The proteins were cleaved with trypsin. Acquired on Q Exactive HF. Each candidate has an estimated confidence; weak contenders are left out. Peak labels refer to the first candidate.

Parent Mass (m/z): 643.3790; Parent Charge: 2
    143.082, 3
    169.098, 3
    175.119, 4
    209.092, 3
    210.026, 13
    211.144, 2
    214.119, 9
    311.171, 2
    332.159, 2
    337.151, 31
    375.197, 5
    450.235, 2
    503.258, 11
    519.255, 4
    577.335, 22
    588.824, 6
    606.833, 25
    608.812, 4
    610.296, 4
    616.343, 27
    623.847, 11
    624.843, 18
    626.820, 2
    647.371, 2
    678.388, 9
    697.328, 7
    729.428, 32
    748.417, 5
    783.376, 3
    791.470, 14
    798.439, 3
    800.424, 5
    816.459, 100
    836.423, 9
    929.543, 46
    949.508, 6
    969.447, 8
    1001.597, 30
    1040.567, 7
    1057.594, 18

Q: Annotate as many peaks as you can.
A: 577.335 y(5)+, 678.388 y(6)+, 791.470 y(7)+, 1001.597 y(9)+, 143.082 b(2)+, 214.119 b(3)+, 1040.567 b(11)+

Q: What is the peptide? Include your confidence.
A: AAAAPLLTPAYVK
Est. probability: 0.99
Looks chimeric with: EPQLSLLQAER, charge 2, m/z 642.35; its peaks: 175.119 y(1)+, 375.197 y(3)+, 503.258 y(4)+, 616.343 y(5)+, 729.428 y(6)+, 816.459 y(7)+, 929.543 y(8)+, 1057.594 y(9)+